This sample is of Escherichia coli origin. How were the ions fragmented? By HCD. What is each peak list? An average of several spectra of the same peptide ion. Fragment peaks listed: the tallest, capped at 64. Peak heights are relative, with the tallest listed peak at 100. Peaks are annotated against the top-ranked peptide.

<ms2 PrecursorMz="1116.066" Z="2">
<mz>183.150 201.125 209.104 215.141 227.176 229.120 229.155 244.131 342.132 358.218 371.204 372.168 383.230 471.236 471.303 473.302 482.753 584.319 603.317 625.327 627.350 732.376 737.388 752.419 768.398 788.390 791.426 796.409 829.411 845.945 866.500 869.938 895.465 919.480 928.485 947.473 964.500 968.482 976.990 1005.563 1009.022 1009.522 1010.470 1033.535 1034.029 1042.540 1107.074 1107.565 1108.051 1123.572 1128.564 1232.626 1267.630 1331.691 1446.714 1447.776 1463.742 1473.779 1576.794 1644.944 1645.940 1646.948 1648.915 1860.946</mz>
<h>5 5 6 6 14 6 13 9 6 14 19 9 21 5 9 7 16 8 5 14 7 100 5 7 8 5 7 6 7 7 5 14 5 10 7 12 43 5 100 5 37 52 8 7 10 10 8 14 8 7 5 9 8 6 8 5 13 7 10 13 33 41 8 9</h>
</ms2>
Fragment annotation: 732.376 -> b13++; 976.990 -> b17++; 1009.522 -> y17++ isotope; 964.500 -> b9; 1009.022 -> y17++; 371.204 -> b3; 482.753 -> b9++; 1107.565 -> p-NH3++; 625.327 -> b11++; 1463.742 -> b13; 947.473 -> b9-NH3; 1034.029 -> b18++ isotope; 919.480 -> b16++; 1860.946 -> y16; 1232.626 -> b11-NH3; 1108.051 -> p-NH3++ isotope; 1267.630 -> y10; 1446.714 -> b13-NH3; 1107.074 -> p-H2O++; 768.398 -> y6; 1033.535 -> b18++; 845.945 -> b15++; 752.419 -> b7; 796.409 -> b14++; 229.120 -> internal DL; 1331.691 -> b12-NH3; 201.125 -> internal DL-CO; 968.482 -> b17-NH3++
Assignment: VDRPGARPDWVVDQVFDLF - 0.99
Elemental formula: C103H151N27O29 | Theoretical neutral mass: 2230.1171 Da | Source protein: Large ribosomal subunit assembly factor BipA (bipA, P0DTT0) | Position in protein: 130-148